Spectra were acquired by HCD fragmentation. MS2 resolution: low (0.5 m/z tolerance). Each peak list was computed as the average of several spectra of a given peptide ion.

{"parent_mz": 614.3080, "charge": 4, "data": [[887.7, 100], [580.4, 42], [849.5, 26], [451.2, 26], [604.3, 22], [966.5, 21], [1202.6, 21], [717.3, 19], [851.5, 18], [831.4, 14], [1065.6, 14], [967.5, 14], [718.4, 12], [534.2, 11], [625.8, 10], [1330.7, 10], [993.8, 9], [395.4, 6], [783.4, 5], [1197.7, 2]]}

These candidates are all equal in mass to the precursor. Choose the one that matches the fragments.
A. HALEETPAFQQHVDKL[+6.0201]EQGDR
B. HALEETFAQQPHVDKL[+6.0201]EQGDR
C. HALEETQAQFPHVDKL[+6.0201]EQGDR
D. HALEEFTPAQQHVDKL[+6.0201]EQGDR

HALEETPAFQQHVDKL[+6.0201]EQGDR (A). The matched b and y ions number 11 for A, 9 for B, 9 for C and 9 for D.

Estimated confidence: very strong
What each peak is: 451.2: b4 | 580.4: b5 | 604.3: y5 | 625.8: y16+++ | 831.4: b8-H2O | 849.5: b8 | 851.5: y7 | 887.7: y15++ | 966.5: y8 | 967.5: y8 M+1 | 993.8: y17-H2O++ | 1065.6: y9 | 1202.6: y10 | 1330.7: y11